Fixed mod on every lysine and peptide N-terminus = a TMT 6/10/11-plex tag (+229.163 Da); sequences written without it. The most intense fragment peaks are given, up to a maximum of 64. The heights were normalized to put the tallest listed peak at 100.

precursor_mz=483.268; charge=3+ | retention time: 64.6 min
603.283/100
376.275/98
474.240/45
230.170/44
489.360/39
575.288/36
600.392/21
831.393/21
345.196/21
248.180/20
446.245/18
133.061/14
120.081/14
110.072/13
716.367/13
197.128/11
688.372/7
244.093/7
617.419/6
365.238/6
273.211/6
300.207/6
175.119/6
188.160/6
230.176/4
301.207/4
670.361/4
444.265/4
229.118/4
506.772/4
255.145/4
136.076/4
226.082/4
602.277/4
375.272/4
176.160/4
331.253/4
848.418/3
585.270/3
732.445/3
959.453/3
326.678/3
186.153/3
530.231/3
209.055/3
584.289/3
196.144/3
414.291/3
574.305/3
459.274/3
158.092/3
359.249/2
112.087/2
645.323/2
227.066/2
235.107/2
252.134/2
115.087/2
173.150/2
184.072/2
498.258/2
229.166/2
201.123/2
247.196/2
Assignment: DEEIDQLK [0.99]
Chemical formula: C57[13C]8H108N12[15N]2O22; Share of listed intensity explained: 71%; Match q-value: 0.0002
Labelled peaks: 376.28 y1+, 489.36 y2+, 617.42 y3+, 732.45 y4+, 345.20 b1+, 474.24 b2+, 603.28 b3+, 716.37 b4+, 831.39 b5+, 959.45 b6+, 359.25 y1-NH3+, 600.39 y3-NH3+, 585.27 b3-H2O+, 446.25 a2+, 575.29 a3+, 688.37 a4+, 201.12 ID-CO internal, 229.12 ID internal, 244.09 DQ internal, 230.17 intact tag

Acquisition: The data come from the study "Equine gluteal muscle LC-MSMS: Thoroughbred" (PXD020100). Taxon: Equus caballus. Proteolytic enzyme: trypsin. Mass spectrometer: Q Exactive HF.